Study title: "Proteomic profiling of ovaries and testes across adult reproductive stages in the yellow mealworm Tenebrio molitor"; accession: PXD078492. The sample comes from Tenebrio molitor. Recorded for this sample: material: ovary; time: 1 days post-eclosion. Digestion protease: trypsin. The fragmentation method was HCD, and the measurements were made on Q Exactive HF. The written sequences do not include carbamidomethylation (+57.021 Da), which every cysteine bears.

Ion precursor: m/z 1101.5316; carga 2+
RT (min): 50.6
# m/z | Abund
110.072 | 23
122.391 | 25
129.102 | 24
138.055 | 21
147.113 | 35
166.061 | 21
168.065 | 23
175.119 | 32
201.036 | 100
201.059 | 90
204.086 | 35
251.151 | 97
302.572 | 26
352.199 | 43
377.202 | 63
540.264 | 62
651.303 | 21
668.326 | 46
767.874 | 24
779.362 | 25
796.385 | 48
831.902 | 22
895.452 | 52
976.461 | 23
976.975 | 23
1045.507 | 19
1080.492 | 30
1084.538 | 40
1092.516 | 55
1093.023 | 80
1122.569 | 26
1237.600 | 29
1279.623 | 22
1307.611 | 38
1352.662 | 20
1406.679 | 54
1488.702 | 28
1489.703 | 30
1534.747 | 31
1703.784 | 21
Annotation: 147.113 [y1 +K]; 377.202 [y3 +TE]; 540.264 [y4 +Y]; 668.326 [y5 +Q]; 796.385 [y6 +Q]; 895.452 [y7 +V]; 1122.569 [y9 +QV]; 1237.600 [y10 +D]; 1488.702 [y12 +HN]; 1703.784 [y14 +NT]; 976.461 [y16++ +TF]; 251.151 [b2 +LH]; 352.199 [b3 +T]; 1080.492 [b9]; 1307.611 [b11 +QV]; 1406.679 [b12 +V]; 1534.747 [b13 +Q]; 767.874 [b13++]; 831.902 [b14++ +Q]; 129.102 [y1-H2O]; 651.303 [y5-NH3]; 779.362 [y6-NH3]; 1279.623 [a11]; 1092.516 [parent-H2O++]; 1093.023 [parent-NH3++]; 110.072 [imm H]; 1489.703 [y12 iso1]
Peptide call: LHTFNTHNDQVVQQYTEK, probability 0.99
Theoretical neutral mass: 2201.0501 Da
Precursor error: -0.7 ppm
Explained intensity: 69%
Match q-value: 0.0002
Protein: Inosine triphosphate pyrophosphatase (GEV33_013836, A0A8J6L7N5)
Position in protein: 151-168
Taxon: Tenebrio molitor
Stretches of unproven order: L1-H2, N5-T6, H7-N8, Q10-V11, T16-E17